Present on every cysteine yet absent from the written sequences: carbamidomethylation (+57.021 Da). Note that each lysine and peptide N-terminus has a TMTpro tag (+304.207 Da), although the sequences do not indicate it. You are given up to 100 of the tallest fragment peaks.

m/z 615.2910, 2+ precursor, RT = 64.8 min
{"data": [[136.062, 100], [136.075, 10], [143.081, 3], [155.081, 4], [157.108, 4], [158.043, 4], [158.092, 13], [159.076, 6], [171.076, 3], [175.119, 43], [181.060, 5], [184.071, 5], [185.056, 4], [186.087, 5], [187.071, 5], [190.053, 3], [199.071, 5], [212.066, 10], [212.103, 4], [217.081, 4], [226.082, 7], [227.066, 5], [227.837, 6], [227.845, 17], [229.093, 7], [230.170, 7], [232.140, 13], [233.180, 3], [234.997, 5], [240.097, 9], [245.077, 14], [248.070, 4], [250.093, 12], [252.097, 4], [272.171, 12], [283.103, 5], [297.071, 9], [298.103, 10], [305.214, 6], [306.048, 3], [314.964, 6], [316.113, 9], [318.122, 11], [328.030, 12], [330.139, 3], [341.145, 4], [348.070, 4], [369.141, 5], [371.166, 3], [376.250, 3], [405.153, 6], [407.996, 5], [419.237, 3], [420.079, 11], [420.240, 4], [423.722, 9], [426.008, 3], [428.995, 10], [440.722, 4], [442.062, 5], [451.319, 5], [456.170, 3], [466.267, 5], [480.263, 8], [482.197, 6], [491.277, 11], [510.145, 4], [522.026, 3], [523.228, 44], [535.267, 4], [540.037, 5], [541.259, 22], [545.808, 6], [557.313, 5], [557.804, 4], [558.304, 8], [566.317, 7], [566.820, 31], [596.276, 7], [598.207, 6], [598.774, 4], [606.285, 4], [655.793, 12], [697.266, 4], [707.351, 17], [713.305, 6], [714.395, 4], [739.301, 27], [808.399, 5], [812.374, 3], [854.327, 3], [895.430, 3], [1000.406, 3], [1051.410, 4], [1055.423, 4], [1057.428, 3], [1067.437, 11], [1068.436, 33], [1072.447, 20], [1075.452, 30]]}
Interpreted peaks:
175.119: y1 +R
523.228: y4 +TSC
739.301: y6 +TD
854.327: y7 +D
376.250: b1 +A
491.277: b2 +D
707.351: b4 +TD
808.399: b5 +T
895.430: b6 +S
157.108: y1-H2O
158.092: y1-NH3
318.122: y2-NH3
405.153: y3-NH3
606.285: parent-H2O(2+)
305.214: cleaved tag
Peptide: ADTDTSCR (prob. 0.99)
Elemental formula: C41[13C]7H81N13[15N]2O20S | Calculated mass: 1228.5679 Da | Mass error: -0.3 ppm | Matched intensity: 22% | Bond coverage: 6 of 7 | Protein match: IQ motif and SEC7 domain-containing protein 1 (IQSEC1, Q6DN90) | Position in protein: 353-360 | Observed mass: 1228.567 Da | Order taken from the database: T3-D4

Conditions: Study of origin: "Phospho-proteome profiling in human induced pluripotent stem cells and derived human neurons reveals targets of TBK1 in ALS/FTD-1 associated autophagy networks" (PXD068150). organism=Homo sapiens. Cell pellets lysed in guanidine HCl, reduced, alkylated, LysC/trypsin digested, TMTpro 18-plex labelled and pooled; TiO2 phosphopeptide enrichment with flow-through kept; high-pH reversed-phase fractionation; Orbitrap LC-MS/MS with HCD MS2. The sample: method: TMTpro 18-plex, Orbitrap HCD MS2. The peptides come from proteins digested with trypsin. The peptide ions were fragmented by HCD.